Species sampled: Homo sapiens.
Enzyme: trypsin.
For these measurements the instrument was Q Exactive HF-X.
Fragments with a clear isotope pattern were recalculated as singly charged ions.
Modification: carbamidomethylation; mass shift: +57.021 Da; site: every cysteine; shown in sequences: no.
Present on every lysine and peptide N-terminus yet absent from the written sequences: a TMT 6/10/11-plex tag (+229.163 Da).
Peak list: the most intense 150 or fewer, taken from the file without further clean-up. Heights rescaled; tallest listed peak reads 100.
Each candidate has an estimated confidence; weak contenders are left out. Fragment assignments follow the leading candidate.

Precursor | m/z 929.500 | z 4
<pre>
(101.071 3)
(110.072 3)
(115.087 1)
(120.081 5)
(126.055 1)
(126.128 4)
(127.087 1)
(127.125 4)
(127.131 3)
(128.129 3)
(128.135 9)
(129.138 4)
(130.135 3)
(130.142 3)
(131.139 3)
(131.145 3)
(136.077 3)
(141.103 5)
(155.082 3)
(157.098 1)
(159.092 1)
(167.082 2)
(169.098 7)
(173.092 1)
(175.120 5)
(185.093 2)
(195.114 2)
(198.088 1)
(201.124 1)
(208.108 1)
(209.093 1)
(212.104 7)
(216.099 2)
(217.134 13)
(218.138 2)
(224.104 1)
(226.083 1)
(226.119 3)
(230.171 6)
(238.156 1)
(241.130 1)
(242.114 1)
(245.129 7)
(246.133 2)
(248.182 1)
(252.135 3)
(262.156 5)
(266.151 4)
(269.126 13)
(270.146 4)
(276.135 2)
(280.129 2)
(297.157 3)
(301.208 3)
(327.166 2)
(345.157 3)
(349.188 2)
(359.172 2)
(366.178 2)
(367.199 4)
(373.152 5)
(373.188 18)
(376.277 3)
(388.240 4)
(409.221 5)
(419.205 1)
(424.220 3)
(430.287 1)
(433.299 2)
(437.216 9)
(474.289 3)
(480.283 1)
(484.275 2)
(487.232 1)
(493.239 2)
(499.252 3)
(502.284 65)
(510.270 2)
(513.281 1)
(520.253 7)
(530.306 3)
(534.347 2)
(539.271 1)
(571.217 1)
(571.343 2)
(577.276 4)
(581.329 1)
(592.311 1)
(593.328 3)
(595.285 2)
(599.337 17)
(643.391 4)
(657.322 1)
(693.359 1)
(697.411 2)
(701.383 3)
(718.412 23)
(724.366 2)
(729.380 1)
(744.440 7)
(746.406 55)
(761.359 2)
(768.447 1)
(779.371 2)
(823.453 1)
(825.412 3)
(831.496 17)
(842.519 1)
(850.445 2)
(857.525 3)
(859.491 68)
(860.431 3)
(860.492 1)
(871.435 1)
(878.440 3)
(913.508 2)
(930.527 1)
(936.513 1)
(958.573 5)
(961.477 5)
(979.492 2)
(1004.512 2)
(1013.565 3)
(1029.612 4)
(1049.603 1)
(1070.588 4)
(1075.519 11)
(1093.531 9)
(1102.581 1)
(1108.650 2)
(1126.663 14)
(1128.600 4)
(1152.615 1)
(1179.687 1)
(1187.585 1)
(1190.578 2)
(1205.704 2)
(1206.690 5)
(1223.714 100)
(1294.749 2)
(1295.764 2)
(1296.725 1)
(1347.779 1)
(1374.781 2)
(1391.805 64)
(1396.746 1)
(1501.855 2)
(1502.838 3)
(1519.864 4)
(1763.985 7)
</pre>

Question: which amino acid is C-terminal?
The residue is arginine (R).

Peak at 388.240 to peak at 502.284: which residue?
Gap: 114.044 | Match: asparagine (N) | Residue mass: 114.043

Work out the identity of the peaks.
101.071 is Q immonium, 120.081 is F immonium, 126.128 is reporter, 127.087 is int. PG-CO, 127.125 is reporter, 127.131 is reporter, 128.129 is reporter, 128.135 is reporter, 129.138 is reporter, 130.135 is reporter, 130.142 is reporter, 131.139 is reporter, 131.145 is reporter, 141.103 is int. PA-CO, 155.082 is int. PG, 157.098 is int. PS-CO, 167.082 is int. PS-H2O, 169.098 is int. PA, 173.092 is int. AT, 175.120 is y1+, 185.093 is int. PS, 195.114 is int. PP, 198.088 is int. TN-H2O, 201.124 is int. VT, 212.104 is int. NP, 216.099 is int. TN, 217.134 is int. PF-CO, 218.138 is int. PF-CO iso1, 224.104 is int. GPS-H2O, 226.119 is int. QP, 230.171 is intact tag, 242.114 is int. GPS, 245.129 is int. PF, 246.133 is int. PF iso1, 252.135 is int. PAT-H2O, 266.151 is int. PAP, 269.126 is int. PGGG, 270.146 is int. PAT, 276.135 is int. FQ, 297.157 is int. QPA, 301.208 is b1+, 327.166 is int. GPAT, 359.172 is int. NPF, 366.178 is int. PGGGP, 367.199 is int. PPAT, 373.188 is int. PFQ, 388.240 is b2+, 424.220 is int. PATGP, 437.216 is int. PGGGPA, 474.289 is a3+, 480.283 is int. PPATL, 484.275 is b3-H2O+, 487.232 is int. NPFQ, 499.252 is int. PSVTN, 502.284 is b3+, 513.281 is y4-NH3+, 530.306 is y4+, 571.343 is a4+, 581.329 is b4-H2O+, 599.337 is b4+, 643.391 is y5+, 718.412 is a5+, 729.380 is b5-NH3+, 744.440 is y6+, 746.406 is b5+, 831.496 is a6+, 857.525 is y7+, 859.491 is b6+, 860.492 is b6+ iso1, 958.573 is y8+, 1013.565 is b8+, 1029.612 is y9+, 1070.588 is b9+, 1108.650 is y10-H2O+, 1126.663 is y10+, 1205.704 is y11-H2O+, 1206.690 is y11-NH3+, 1223.714 is y11+, 1294.749 is y12+, 1374.781 is y13-NH3+, 1391.805 is y13+, 1396.746 is b13+, 1501.855 is y14-H2O+, 1502.838 is y14-NH3+, 1519.864 is y14+, 1763.985 is y16+

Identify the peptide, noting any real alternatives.
ASNPFLPGGGPATGPSVTNPFQPAPPATLTLNQLR (near certain, 99%)